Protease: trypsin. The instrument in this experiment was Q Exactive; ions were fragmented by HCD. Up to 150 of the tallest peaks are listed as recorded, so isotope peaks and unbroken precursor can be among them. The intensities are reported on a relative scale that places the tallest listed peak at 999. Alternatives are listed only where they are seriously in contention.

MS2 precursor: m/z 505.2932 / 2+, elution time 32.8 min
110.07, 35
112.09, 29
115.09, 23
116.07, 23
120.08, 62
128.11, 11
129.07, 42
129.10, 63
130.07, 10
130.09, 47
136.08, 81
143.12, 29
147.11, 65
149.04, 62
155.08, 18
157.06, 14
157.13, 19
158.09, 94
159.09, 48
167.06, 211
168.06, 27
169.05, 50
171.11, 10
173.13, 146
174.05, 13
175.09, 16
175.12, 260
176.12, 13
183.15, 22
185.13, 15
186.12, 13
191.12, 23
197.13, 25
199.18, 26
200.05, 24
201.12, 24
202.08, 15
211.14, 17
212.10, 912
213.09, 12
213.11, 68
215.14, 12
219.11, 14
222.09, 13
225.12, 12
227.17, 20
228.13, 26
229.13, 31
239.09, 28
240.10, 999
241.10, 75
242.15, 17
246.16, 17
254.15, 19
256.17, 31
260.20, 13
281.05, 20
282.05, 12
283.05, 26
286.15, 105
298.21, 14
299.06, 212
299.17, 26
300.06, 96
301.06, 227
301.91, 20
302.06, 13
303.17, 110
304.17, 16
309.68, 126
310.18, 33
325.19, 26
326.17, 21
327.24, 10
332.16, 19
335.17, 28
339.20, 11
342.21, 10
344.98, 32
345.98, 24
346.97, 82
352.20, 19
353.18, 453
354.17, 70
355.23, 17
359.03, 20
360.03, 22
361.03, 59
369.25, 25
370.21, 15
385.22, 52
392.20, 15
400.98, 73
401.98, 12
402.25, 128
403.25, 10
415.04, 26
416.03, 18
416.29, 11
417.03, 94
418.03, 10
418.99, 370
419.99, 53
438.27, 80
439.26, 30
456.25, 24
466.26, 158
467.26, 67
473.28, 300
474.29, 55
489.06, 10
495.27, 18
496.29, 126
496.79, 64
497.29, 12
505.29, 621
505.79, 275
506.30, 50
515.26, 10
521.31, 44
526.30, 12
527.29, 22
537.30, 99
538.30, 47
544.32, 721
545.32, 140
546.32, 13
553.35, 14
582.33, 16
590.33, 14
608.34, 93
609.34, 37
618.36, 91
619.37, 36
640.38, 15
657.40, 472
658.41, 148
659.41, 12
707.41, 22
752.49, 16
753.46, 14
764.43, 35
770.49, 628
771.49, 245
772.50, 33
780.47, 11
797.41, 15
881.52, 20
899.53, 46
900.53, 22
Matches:
1. QE(-18.01)LLAAVGAR (85%)
Modified residues: dehydration on E2 | Theoretical neutral mass: 1008.5716 Da | Intensity explained: 69% | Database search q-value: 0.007 | Order taken from the database: none
Marked peaks:
| m/z | ion |
|---|---|
| 112.09 | Imm-R-NH3 |
| 129.07 | GA internal |
| 143.12 | AV-CO internal |
| 157.13 | LA-CO internal |
| 158.09 | y1-NH3 |
| 171.11 | AV internal |
| 175.12 | y1 |
| 176.12 | y1 13C |
| 185.13 | LA internal |
| 197.13 | E(-18.01)L-CO internal |
| 199.18 | LL-CO internal |
| 212.10 | a2 |
| 213.11 | a2 13C |
| 222.09 | b2-H2O |
| 225.12 | E(-18.01)L internal |
| 227.17 | LL internal |
| 228.13 | AVG internal |
| 229.13 | y2-NH3 |
| 240.10 | b2 |
| 241.10 | b2 13C |
| 242.15 | AAV internal |
| 246.16 | y2 |
| 256.17 | LAA internal |
| 286.15 | y3-NH3 |
| 298.21 | LLA internal |
| 299.17 | AAVG internal |
| 303.17 | y3 |
| 325.19 | a3 |
| 335.17 | b3-H2O |
| 353.18 | b3 |
| 355.23 | LAAV internal |
| 369.25 | LLAA internal |
| 385.22 | y4-NH3 |
| 402.25 | y4 |
| 403.25 | y4 13C |
| 438.27 | a4 |
| 456.25 | y5-NH3 |
| 466.26 | b4 |
| 473.28 | y5 |
| 474.29 | y5 13C |
| 496.29 | prec-H2O++ |
| 496.79 | prec-H2O++ 13C |
| 497.29 | prec-H2O++ 13C2 |
| 505.29 | prec++ |
| 505.79 | prec++ 13C |
| 506.30 | prec++ 13C2 |
| 527.29 | y6-NH3 |
| 537.30 | b5 |
| 544.32 | y6 |
| 545.32 | y6 13C |
| 546.32 | y6 13C2 |
| 590.33 | b6-H2O |
| 608.34 | b6 |
| 609.34 | b6 13C |
| 640.38 | y7-NH3 |
| 657.40 | y7 |
| 658.41 | y7 13C |
| 659.41 | y7 13C2 |
| 707.41 | b7 |
| 753.46 | y8-NH3 |
| 764.43 | b8 |
| 770.49 | y8 |
| 771.49 | y8 13C |
| 772.50 | y8 13C2 |
| 881.52 | y9 |